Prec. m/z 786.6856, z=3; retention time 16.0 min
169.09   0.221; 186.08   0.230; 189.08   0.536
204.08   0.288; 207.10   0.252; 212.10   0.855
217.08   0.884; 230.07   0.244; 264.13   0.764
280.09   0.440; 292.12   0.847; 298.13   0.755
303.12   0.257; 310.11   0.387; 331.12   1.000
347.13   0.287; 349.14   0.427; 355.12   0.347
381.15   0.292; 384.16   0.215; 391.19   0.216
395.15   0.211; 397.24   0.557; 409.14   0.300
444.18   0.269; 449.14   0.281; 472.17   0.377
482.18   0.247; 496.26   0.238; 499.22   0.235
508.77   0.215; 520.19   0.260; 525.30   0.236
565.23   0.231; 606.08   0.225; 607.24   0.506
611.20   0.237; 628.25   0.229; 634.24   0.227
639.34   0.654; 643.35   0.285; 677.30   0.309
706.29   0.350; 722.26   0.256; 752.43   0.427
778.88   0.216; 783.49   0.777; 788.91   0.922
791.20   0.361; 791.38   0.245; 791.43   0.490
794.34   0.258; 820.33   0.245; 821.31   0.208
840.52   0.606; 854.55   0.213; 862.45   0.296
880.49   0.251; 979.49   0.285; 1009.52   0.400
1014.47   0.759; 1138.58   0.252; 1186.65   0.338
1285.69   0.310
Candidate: TDNPAEC[Propionamide]YANAQEQLNQHIK
ID confidence: strong
Elemental formula: C98H152N30O36S
Calculated monoisotopic mass: 2357.0706 Da
Precursor error: -15.1 ppm
Matched intensity: 35%
Backbone bonds with an ion: 11 of 19
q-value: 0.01
Source protein: Albumin (ALB, P19121)
Protein positions: 391-410
Ion assignments:
* 397.24 = y3
* 525.30 = y4
* 639.34 = y5
* 752.43 = y6
* 880.49 = y7
* 1009.52 = y8
* 778.88 = y13++
* 1014.47 = y17++
* 217.08 = b2
* 331.12 = b3
* 499.22 = b5
* 628.25 = b6
* 496.26 = y8-H2O++
* 482.18 = b5-NH3
* 611.20 = b6-NH3
* 189.08 = a2
* 303.12 = a3
* 298.13 = internal PAE
* 349.14 = internal YAN

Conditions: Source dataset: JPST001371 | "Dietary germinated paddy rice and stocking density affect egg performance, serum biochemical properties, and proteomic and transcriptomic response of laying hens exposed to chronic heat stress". Organism of origin: Gallus gallus. The sample: strain: Hy-line Brown; material: serum; heat stress: chronic cyclic 27-35 °C; method: nanoLC-MS/MS Q-TOF positive mode. The proteins underwent trypsin digestion.